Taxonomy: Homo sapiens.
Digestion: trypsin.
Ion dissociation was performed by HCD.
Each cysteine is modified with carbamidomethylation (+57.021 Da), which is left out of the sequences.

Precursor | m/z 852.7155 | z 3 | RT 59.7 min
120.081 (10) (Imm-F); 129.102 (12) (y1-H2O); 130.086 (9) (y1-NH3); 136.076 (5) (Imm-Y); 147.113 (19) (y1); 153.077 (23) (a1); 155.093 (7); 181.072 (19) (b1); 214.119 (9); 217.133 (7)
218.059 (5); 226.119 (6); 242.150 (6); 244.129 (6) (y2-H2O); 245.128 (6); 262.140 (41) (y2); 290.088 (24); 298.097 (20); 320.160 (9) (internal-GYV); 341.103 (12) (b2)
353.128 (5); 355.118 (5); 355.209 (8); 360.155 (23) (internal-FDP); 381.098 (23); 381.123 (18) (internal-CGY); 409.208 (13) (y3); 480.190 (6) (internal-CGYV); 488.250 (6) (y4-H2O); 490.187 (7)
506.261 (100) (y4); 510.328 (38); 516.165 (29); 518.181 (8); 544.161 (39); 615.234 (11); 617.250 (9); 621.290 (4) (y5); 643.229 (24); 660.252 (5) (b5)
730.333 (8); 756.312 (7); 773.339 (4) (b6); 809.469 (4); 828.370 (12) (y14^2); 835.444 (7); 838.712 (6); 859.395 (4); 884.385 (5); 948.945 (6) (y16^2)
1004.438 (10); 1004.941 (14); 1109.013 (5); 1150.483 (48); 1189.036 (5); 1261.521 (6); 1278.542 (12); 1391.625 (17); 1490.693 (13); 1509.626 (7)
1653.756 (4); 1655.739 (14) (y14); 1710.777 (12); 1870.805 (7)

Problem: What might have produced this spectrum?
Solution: (+43.01)-HCGYVLQPSTMRDEAFDPFDK (prob. 0.99)